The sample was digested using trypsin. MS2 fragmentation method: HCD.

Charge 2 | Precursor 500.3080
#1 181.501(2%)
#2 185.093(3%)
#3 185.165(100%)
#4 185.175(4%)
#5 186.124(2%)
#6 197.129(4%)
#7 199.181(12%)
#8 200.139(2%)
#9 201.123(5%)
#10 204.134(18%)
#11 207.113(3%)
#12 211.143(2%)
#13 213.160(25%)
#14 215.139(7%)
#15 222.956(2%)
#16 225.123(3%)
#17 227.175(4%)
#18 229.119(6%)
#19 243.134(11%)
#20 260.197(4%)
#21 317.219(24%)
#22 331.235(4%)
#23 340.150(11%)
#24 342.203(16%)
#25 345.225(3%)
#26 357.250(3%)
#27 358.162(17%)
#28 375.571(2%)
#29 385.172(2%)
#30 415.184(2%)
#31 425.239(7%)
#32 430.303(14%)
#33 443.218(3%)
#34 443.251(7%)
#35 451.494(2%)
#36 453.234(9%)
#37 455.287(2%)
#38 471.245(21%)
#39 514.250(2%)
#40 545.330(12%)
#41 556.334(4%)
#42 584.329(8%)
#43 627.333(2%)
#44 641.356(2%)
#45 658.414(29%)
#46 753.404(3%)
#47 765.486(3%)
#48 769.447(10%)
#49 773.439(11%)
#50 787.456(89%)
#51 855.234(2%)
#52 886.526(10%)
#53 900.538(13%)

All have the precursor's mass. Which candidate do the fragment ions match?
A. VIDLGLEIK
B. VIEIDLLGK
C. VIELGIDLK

Option B. The b and y ions that match come to 4 for A, 10 for B and 8 for C.

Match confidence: 99%
Fragment matches: 185.165 is a2, 787.456 is y7, 658.414 is y6, 213.160 is b2, 317.219 is y3, 471.245 is internal IEID, 204.134 is y2, 358.162 is internal EID, 342.203 is b3, 430.303 is y4, 900.538 is y8, 545.330 is y5, 199.181 is internal LL-CO, 340.150 is internal EID-H2O, 243.134 is internal IE, 769.447 is y7-H2O, 215.139 is internal IE-CO, 229.119 is internal ID, 201.123 is internal ID-CO, 227.175 is internal LL, 225.123 is internal IE-H2O, 455.287 is b4, 186.124 is y2-H2O